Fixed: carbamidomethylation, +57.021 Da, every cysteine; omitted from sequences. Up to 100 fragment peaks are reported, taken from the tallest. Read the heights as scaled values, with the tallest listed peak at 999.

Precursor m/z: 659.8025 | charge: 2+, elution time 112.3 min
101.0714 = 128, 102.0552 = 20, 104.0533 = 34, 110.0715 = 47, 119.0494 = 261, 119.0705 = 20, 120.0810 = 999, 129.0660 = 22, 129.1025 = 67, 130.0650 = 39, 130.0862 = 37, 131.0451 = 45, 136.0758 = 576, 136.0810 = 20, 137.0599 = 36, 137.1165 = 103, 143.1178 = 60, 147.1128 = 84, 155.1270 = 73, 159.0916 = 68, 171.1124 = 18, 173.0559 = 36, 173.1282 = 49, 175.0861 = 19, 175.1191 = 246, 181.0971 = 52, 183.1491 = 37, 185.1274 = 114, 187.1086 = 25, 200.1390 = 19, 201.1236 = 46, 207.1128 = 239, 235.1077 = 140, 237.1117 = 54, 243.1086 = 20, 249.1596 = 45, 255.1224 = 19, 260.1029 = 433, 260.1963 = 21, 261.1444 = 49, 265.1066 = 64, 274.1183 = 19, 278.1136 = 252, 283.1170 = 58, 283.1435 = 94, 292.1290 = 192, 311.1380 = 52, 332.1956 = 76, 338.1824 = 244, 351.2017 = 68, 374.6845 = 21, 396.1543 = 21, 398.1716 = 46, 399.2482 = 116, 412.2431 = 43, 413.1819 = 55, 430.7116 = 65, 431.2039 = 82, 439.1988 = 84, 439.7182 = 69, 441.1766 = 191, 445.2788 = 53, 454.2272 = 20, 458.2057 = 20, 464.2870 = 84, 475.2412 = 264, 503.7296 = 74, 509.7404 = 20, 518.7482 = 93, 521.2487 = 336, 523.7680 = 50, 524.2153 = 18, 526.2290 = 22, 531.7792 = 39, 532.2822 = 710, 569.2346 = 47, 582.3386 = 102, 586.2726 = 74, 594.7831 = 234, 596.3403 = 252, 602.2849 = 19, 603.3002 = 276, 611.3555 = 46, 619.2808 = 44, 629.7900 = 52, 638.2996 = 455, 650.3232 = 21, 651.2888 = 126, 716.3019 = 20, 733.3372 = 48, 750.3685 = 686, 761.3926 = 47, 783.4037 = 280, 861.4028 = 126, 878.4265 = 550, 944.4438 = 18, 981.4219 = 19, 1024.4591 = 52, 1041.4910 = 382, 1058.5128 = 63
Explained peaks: 175.1191 = y1 +R, 338.1824 = y2 +Y, 475.2412 = y3 +H, 603.3002 = y4 +Q, 750.3685 = y5 +F, 878.4265 = y6 +Q, 439.7182 = y6^2, 1041.4910 = y7 +Y, 521.2487 = y7^2, 594.7831 = y8^2 +F, 131.0451 = b1 +[+43.0058]-S, 278.1136 = b2 +F, 441.1766 = b3 +Y, 569.2346 = b4 +Q, 716.3019 = b5 +F, 981.4219 = b7 +QH, 586.2726 = y4-NH3, 733.3372 = y5-NH3, 861.4028 = y6-NH3, 431.2039 = y6-NH3^2, 1024.4591 = y7-NH3, 260.1029 = b2-H2O, 413.1819 = a3, 651.2888 = prec-NH3^2, 283.1435 = internal FY-CO, 292.1290 = internal YQ, 311.1380 = internal FY, 439.1988 = internal FYQ, 101.0714 = imm(Q), 110.0715 = imm(H), 120.0810 = imm(F), 136.0758 = imm(Y)
Putative peptide: [+43.0058]-SFYQFQHYR
Confidence in the match: 99%
Formula: C62H79N17O16
Precursor error: +1.0 ppm
Matched intensity: 58%
Bond coverage: 8 of 8
Source protein: Exosome RNA helicase MTR4 (MTREX, P42285)
Position in protein: 588-596
Precursor neutral mass: 1317.590 Da
Stretches of unproven order: none

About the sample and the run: Sampled organism(s): Homo sapiens. Experimental condition: material: cells; strain: 143B.TK- and its rho0 derivative (mixed); method: SILAC labelling, Q Exactive; silac mix: rho0 cells versus parental 143B.TK- cells. The digestion used trypsin. The method of fragmentation was HCD.